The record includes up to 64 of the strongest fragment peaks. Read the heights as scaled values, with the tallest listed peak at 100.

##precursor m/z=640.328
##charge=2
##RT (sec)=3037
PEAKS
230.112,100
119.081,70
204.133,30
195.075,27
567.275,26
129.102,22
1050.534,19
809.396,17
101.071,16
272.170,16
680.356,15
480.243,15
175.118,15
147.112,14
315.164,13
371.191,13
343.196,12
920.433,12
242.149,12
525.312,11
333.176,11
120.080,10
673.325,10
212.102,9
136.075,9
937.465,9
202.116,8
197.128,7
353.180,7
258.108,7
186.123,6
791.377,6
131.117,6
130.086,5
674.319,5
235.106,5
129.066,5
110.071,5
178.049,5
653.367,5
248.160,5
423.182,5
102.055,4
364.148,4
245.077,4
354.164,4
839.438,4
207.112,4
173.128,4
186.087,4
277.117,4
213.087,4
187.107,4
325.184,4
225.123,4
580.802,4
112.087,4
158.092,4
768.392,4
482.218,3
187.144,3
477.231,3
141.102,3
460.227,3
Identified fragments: b_2 230.112; y_2 204.133; y_5 567.275; y_1-H2O 129.102; y_9 1050.534; y_7 809.396; imm(Q) 101.071; y_6 680.356; y_4 480.243; y_1 147.112; y_3-H2O 315.164; internal-LQE 371.191; b_3 343.196; y_8-NH3 920.433; internal-QL 242.149; y_3 333.176; imm(F) 120.080; b_2-H2O 212.102; y_8 937.465; a_2 202.116; internal-LQE-H2O 353.180; internal-QE 258.108; y_2-H2O 186.123; y_1-NH3 130.086; internal-SF 235.106; imm(E) 102.055; internal-SFE 364.148; internal-SF-CO 207.112; internal-FE 277.117; b_2-NH3 213.087; y_2-NH3 187.107; b_3-H2O 325.184; y_10-H2O++ 580.802; internal-ELSF 477.231; y_8-H2O++ 460.227
Candidates:
* TQLQELSFEGK (prob. 99%)
Formula: C56H90N14O20; Intensity explained: 64%; Protein match: Putative Proteasome, beta subunit (NITMOv2_0803, A0A0K2G8F0); Protein positions: 102-112; Observed mass: 1278.641 Da; Order not fixed by the main ion series: T1-Q2

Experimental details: The sample comes from Nitrospira moscoviensis. Conditions of this sample: run type: fraction series; strain: M-1; genome: NZ_CP011801.1; material: cells; medium: NOB mineral salts medium with nitrite; setting: membrane bioreactor, steady state; extract: soluble protein fraction, high pH reversed-phase fractionated; fraction: high pH fraction 3. The peptides result from digestion with trypsin. Note that the instrument was Q Exactive.